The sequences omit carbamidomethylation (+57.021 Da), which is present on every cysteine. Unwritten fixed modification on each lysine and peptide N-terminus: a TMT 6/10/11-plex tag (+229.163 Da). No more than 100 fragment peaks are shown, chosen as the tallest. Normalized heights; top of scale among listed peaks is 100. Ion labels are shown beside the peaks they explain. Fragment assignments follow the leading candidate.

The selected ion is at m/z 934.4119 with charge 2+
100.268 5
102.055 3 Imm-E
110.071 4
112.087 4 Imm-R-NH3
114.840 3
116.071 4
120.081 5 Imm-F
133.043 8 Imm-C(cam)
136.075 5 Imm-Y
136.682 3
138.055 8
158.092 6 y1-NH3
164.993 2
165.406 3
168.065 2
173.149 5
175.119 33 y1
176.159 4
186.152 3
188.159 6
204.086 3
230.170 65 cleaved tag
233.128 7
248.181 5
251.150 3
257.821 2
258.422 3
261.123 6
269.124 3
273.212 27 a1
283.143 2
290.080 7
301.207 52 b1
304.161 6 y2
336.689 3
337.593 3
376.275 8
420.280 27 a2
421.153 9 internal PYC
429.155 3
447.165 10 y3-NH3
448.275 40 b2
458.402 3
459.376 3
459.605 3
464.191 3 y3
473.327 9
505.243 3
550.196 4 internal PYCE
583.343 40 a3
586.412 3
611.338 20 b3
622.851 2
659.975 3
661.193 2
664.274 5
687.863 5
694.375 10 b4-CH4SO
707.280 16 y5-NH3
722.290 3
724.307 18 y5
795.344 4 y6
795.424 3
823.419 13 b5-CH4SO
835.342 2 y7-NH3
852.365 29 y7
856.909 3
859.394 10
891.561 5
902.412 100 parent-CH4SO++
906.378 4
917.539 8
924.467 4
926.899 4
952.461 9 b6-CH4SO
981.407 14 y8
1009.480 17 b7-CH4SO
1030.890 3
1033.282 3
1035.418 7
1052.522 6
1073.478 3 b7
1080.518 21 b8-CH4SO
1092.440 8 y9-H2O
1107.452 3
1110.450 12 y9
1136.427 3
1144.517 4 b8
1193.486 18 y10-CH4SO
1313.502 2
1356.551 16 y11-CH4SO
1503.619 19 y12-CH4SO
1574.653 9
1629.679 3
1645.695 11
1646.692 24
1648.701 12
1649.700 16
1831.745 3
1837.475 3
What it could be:
  AFYM(ox)EEGAPYCER [99%]
Modified residues: oxidation on M4
Mass error: -1.5 ppm
Explained intensity: 70%
Cleavages seen: 11 of 12
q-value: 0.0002
Protein match: PDZ and LIM domain protein 7 (Pdlim7, Q3TJD7)

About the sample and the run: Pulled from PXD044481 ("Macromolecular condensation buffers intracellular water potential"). Species sampled: Mus musculus. Recorded for this sample: material: primary lung fibroblasts; tmt channels: control, hypoosmotic, hyperosmotic, low temperature, high temperature (duplicates) mixed in one run. The digestion used trypsin. Acquired on Q Exactive with HCD.